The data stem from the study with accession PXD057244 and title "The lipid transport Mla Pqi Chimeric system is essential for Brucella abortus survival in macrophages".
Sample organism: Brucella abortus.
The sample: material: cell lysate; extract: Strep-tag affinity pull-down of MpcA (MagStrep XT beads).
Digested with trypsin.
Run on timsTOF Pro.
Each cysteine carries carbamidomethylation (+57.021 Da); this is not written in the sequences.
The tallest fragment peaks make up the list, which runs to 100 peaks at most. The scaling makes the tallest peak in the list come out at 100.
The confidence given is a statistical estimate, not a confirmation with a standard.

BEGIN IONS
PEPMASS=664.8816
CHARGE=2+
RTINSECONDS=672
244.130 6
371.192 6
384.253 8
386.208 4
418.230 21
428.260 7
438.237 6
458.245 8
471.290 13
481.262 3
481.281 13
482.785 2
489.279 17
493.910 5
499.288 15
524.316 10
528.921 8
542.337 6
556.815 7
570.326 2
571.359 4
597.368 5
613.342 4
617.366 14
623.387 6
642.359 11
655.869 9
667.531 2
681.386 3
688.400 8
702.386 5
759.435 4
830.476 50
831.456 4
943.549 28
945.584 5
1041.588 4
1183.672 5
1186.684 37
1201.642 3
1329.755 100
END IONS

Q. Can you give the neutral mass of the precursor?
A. Neutral mass = 2 × (m/z − 1.00728) = 1327.749 Da.

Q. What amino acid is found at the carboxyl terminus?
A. The residue is lysine (K).

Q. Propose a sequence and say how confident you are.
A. AADKLAAAKAEAAK
Confidence: confident, 99%

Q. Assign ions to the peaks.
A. internal-DK = 244.130 | b4 = 386.208 | y4 = 418.230 | a5 = 471.290 | b5-H2O = 481.281 | b5 = 499.288 | b6 = 570.326 | y6 = 617.366 | parent-H2O++ = 655.869 | y7 = 688.400 | y8 = 759.435 | y9 = 830.476 | y10 = 943.549 | y12 = 1186.684

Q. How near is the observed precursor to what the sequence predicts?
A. The calculated m/z equals 664.8803; accordingly, the error equals +2.0 ppm.

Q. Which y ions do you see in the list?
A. y4, y6, y7, y8, y9, y10 and y12.